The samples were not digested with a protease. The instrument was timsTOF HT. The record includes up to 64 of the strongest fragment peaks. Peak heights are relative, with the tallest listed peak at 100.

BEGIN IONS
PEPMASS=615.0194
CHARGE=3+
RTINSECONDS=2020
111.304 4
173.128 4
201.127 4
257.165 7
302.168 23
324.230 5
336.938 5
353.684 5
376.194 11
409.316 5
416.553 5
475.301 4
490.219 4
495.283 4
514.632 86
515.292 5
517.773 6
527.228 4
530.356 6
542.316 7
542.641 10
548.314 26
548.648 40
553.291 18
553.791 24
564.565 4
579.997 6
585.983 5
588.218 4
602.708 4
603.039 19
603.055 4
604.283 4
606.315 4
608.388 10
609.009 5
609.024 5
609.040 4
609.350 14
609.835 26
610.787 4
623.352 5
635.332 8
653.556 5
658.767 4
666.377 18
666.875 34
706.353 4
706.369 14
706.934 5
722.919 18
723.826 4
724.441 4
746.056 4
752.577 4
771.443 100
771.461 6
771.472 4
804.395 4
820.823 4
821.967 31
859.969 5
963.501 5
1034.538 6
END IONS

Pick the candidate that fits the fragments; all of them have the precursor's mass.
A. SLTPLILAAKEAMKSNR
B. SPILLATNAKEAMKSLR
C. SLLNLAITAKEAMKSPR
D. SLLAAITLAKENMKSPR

Answer: A (SLTPLILAAKEAMKSNR).

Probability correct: 99%
Identified fragments: 376.194 (y3), 635.332 (y5), 706.369 (y6), 353.684 (y6^2+), 963.501 (y8), 1034.538 (y9), 517.773 (y9^2+), 553.291 (y10^2+), 609.835 (y11^2+), 666.377 (y12^2+), 722.919 (y13^2+), 771.443 (y14^2+), 514.632 (y14^3+), 821.967 (y15^2+), 548.314 (y15^3+), 302.168 (b3), 173.128 (a2), 609.024 (p-H2O^3+), 609.350 (p-NH3^3+), 324.230 (PLI internal), 548.648 (y15^3+ iso1), 553.791 (y10^2+ iso1)